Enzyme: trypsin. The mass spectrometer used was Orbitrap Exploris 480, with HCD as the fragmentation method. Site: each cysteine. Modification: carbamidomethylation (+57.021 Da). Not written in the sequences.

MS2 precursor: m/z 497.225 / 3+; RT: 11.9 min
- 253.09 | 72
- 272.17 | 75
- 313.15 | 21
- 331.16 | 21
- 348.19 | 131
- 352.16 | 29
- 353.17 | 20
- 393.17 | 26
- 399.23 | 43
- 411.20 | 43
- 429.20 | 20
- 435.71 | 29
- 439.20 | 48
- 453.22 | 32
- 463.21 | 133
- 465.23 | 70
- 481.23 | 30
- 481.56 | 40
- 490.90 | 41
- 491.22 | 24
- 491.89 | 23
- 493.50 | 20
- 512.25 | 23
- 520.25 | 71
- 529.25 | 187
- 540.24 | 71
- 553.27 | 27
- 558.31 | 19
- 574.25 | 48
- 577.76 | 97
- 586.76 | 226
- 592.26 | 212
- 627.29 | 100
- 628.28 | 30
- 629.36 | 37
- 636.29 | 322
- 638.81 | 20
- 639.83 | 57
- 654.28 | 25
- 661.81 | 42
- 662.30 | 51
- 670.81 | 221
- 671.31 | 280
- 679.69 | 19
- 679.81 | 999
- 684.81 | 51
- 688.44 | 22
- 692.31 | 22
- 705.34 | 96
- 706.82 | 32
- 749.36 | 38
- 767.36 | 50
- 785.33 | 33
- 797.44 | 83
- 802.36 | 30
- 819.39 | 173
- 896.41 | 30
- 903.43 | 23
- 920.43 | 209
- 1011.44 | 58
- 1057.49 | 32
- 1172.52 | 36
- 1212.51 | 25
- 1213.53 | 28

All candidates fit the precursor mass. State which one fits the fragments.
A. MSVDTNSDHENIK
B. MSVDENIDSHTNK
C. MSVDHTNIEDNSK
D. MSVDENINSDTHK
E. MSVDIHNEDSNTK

C, that is, MSVDHTNIEDNSK. b and y ion matches: 6 for A, 6 for B, 15 for C, 6 for D and 6 for E.

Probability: 99%
Marked peaks:
y3+ +NSK: 348.19
y4+ +D: 463.21
y5+ +E: 592.26
y6+ +I: 705.34
y6++: 353.17
y7+ +N: 819.39
y8+ +T: 920.43
y9+ +H: 1057.49
y9++: 529.25
y10+ +D: 1172.52
y10++: 586.76
y11++ +V: 636.29
y12++ +S: 679.81
b7+: 785.33
b7++: 393.17
y3-NH3+: 331.16
y5-H2O+: 574.25
y7-NH3+: 802.36
y9-H2O++: 520.25
y10-H2O++: 577.76
y11-H2O++: 627.29
y12-H2O++: 670.81
y12-NH3++: 671.31
precursor-H2O+++: 491.22
internal DH: 253.09
internal VDH: 352.16
internal SVDH: 439.20